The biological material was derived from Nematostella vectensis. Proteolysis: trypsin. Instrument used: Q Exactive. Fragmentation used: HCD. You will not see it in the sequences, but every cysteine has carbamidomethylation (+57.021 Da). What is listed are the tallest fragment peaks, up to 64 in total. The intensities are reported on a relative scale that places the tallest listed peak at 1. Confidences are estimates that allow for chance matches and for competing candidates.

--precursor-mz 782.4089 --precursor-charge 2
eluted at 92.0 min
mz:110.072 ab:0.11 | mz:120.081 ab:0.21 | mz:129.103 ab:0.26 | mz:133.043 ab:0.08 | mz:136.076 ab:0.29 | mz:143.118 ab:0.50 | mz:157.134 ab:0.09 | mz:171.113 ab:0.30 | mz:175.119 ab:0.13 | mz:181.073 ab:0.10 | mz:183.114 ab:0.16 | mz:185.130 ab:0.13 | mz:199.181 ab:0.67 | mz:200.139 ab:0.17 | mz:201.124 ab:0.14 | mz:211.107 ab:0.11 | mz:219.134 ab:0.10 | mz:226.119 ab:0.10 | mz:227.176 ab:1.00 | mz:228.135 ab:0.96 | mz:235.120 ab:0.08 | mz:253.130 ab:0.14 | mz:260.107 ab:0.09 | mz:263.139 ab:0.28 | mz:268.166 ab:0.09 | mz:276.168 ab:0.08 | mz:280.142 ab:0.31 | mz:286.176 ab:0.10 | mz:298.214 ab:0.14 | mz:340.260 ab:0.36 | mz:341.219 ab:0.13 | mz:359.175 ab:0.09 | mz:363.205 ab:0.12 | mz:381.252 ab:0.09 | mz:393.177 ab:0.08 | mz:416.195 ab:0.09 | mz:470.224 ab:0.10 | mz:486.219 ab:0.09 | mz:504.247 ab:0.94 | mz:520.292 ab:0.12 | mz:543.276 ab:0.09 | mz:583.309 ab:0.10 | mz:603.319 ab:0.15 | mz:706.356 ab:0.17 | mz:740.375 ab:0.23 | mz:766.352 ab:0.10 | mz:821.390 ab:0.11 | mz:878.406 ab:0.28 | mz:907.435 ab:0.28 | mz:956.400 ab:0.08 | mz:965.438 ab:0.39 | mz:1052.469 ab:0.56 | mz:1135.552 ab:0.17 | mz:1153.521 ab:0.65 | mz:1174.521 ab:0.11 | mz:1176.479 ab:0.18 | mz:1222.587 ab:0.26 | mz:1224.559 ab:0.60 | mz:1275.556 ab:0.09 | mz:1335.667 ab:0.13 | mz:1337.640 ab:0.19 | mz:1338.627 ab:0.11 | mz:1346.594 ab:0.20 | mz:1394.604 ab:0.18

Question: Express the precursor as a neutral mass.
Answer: Computed: 1562.803 Da. Method: (m/z − 1.00728) × 2.

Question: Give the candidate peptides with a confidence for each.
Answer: LLLATSSGDADMITR (99%)

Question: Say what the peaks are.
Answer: 175.119: y1 | 199.181: a2 | 227.176: b2 | 268.166: internal-LAT-H2O | 276.168: y2 | 286.176: internal-LAT | 298.214: internal-LLA | 340.260: b3 | 520.292: y4 | 706.356: y6 | 821.390: y7 | 878.406: y8 | 965.438: y9 | 1052.469: y10 | 1153.521: y11 | 1224.559: y12 | 1337.640: y13

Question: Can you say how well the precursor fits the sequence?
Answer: The error is +3.7 ppm relative to the theoretical m/z of 782.4060.